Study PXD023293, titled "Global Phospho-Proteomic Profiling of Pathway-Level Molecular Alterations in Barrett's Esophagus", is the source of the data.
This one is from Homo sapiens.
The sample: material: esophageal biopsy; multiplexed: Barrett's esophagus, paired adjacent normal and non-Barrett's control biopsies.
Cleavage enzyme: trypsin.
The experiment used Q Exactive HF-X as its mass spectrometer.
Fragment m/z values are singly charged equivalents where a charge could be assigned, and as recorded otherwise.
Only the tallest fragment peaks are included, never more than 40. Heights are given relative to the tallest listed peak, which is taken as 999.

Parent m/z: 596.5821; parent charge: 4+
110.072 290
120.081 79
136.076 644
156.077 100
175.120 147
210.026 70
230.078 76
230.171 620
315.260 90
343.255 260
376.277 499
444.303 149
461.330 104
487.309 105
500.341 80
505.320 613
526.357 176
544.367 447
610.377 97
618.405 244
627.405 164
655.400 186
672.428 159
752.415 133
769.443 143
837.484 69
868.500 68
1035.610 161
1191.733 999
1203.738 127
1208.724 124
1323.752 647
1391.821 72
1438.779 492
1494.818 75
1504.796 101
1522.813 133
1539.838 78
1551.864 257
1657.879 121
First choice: [TMT6plex]-ITM[Oxidation]QNLNDRLASYLEK[TMT6plex]
Confidence: 0.99
Not ruled out: nothing close
PTMs: a TMT 6/10/11-plex tag on the N-terminus, oxidation on M3 and a TMT 6/10/11-plex tag on K16 | Calculated monoisotopic mass: 2382.2983 Da | Mass error: +0.4 ppm | Bonds covered: 8 of 15 | Neutral mass: 2382.299 Da | Order not shown by the fragments: M3-N7, R9-A11, S12-Y13
Ion assignments:
Y immonium 136.076
whole tag 230.171
a1 315.260
b1 343.255
y1 376.277
b2 444.303
y2-H2O 487.309
y2 505.320
y3 618.405
b4-CH4SO 655.400
b5-CH4SO 769.443
y5 868.500
y8 1208.724
y9 1323.752